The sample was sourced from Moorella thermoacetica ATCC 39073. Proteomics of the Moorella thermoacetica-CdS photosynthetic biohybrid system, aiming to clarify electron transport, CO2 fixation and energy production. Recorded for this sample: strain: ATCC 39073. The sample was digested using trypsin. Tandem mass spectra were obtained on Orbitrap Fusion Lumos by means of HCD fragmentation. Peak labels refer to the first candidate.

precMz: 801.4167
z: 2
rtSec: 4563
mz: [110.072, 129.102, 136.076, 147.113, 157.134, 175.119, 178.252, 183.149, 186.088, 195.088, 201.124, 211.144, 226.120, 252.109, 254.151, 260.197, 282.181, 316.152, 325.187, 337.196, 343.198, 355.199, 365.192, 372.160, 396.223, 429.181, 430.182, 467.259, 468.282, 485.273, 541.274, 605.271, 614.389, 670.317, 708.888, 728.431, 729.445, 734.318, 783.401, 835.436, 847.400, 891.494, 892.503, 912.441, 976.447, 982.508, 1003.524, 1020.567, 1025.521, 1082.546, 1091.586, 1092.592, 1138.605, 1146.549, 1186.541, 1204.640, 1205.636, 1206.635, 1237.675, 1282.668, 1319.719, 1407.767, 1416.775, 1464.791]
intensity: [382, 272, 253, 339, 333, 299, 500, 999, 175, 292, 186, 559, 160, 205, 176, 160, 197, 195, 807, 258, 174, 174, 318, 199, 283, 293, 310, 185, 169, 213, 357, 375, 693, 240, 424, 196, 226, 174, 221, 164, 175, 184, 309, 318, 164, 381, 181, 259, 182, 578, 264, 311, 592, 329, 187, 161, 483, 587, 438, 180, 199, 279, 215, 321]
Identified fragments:
175.12  y1 +R
605.27  y5
734.32  y6 +E
847.40  y7 +I
976.45  y8 +E
1146.55  y10 +GL
343.20  b4
541.27  y5-64
670.32  y6-64
783.40  y7-64
912.44  y8-64
1082.55  y10-64
1282.67  y12-64
325.19  b4-18
Assignment: AAISLGLEIEPGM[Oxidation]ER, 90%
Molecular formula: C68H116N18O24S | Precursor mass error: +3.6 ppm | Explained intensity: 23% | Cleavages seen: 7 of 14 | Measured neutral mass: 1600.819 Da | Order taken from the database: A1-S4, G6-L7, P11-E14
Likely interfering peptide: ALPLNAQYNPGSLIK [z=2] - y1 147.11, y2 260.20, b3 282.18, y6 614.39, y7 728.43, y8 891.49, y11 1204.64